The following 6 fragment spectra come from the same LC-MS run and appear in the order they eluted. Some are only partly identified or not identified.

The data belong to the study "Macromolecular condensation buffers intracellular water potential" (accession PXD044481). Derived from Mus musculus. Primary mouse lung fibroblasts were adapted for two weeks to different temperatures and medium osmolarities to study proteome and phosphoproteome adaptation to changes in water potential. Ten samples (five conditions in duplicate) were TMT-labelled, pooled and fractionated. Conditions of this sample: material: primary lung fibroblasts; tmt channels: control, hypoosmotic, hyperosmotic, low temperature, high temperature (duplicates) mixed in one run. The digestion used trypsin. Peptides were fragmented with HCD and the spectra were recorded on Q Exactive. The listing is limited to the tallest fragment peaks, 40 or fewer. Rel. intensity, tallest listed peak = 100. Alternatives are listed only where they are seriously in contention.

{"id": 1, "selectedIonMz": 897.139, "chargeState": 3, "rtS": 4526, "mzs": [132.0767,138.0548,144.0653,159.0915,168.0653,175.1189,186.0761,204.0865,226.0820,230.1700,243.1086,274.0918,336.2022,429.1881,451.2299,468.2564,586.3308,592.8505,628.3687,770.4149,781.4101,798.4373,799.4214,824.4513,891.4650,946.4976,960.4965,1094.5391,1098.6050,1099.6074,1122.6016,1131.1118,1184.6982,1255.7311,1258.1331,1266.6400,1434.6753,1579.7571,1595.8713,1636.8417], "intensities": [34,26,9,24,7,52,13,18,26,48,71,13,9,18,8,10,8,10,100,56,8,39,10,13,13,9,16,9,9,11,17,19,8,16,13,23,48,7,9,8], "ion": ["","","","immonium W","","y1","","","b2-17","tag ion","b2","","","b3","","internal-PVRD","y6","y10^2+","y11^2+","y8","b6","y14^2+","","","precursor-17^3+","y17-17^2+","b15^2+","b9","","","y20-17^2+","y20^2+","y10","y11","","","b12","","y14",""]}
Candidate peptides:
#1 NQWPVRDPTPQDAGK[TMT6plex]PSGPGSIR 90%
Protein match: A disintegrin and metalloproteinase with thrombospondin motifs 1 (Adamts1, P97857); Residues: 228-250

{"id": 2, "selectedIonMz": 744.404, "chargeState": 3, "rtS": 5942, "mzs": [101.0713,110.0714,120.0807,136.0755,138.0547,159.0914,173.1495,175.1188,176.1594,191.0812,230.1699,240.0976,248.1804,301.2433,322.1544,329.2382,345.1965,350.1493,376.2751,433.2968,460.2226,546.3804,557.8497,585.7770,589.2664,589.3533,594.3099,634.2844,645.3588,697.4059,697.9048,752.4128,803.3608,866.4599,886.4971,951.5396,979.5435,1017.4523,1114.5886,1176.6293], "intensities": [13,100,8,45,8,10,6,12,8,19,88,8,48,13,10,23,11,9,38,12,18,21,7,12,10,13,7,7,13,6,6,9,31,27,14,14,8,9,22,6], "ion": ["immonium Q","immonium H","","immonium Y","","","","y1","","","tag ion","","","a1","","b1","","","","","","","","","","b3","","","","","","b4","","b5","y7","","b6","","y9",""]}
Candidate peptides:
#1 [TMT6plex]-VPYYNIHPMPVHLHQR isolated at M+1 99%
Protein match: GDH/6PGL endoplasmic bifunctional protein (H6pd, Q8CFX1); Residues: 644-659

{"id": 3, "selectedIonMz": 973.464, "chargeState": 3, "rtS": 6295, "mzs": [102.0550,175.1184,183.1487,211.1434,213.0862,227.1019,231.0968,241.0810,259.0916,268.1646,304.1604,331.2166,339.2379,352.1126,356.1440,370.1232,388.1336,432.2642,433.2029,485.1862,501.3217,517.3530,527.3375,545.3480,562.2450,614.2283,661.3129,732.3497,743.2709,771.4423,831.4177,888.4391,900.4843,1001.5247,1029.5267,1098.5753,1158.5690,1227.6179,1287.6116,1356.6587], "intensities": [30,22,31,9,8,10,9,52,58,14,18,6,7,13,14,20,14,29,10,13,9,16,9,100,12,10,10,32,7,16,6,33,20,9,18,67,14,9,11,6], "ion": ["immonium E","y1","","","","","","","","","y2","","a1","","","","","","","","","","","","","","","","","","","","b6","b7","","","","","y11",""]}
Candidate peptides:
#1 [TMT6plex]-HSSVYPTQ[Deamidated]EELEAVQNM[Oxidation]VSHTER isolated at M+1 40%
#2 [TMT6plex]-HSSVYPTQEELEAVQNM[Oxidation]VSHTER isolated at M+2 10%
#3 [TMT6plex]-TMEAHPYSTMHNSNNYLHLSVSR 5%

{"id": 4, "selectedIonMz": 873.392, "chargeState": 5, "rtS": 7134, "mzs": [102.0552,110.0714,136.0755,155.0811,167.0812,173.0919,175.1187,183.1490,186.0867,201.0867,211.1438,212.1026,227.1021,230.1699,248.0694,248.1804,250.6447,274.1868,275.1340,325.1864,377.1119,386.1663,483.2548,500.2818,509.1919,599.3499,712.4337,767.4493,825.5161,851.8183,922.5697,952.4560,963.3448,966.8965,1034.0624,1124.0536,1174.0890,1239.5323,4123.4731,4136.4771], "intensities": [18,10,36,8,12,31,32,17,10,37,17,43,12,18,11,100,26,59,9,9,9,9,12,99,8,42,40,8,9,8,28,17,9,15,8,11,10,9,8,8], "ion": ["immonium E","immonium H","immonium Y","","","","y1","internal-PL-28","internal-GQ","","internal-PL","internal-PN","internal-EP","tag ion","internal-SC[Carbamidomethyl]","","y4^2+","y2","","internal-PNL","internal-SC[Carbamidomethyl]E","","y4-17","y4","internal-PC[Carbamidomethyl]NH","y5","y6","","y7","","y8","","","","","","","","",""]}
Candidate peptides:
#1 [TMT6plex]-AEGQSC[Carbamidomethyl]ESN[Deamidated]PNLGYPC[Carbamidomethyl]NHVMLSC[Carbamidomethyl]C[Carbamidomethyl]EGEEPLIVPEVR isolated at M+1 20%
#2 [TMT6plex]-AEGQSC[Carbamidomethyl]ESNPNLGYPC[Carbamidomethyl]N[Deamidated]HVMLSC[Carbamidomethyl]C[Carbamidomethyl]EGEEPLIVPEVR isolated at M+1 15%
#3 [TMT6plex]-AEGQSC[Carbamidomethyl]ESNPN[Deamidated]LGYPC[Carbamidomethyl]NHVMLSC[Carbamidomethyl]C[Carbamidomethyl]EGEEPLIVPEVR isolated at M+1 15%

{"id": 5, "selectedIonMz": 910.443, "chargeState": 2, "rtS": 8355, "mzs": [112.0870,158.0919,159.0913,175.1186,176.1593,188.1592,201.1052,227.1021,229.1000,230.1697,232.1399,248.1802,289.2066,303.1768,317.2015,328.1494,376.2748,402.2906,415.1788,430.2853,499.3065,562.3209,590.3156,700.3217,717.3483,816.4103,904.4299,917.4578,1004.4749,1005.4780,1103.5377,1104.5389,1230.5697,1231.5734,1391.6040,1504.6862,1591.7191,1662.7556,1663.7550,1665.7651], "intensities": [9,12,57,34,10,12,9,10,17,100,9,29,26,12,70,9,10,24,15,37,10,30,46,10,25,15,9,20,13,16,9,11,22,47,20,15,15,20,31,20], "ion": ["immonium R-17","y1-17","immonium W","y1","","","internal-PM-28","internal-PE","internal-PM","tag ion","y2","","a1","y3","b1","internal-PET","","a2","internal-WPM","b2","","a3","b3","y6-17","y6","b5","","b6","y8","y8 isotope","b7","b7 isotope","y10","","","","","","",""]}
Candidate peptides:
#1 [TMT6plex]-SLC[Carbamidomethyl]PETWPMWAGR 99%
Protein match: Unconventional myosin-Ic (Myo1c, Q9WTI7); Residues: 677-689

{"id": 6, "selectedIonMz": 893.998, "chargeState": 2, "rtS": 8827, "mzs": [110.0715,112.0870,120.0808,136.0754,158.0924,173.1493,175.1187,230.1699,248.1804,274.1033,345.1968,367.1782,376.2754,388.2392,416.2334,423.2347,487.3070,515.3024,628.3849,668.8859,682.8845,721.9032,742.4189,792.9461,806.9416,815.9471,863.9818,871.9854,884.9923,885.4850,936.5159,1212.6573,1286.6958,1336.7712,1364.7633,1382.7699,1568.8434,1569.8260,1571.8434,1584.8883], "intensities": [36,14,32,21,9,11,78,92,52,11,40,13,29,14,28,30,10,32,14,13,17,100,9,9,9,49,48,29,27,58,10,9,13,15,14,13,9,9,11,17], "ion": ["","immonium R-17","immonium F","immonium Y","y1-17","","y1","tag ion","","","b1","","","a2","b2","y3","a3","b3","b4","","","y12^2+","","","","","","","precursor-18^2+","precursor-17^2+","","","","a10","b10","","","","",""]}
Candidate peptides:
#1 [TMT6plex]-DAVIYPILVEFTR plus a sodium ion in place of a proton (+21.982 Da), site not determined 90%
Protein match: Hypoxia up-regulated protein 1 (Hyou1, Q9JKR6); Residues: 439-451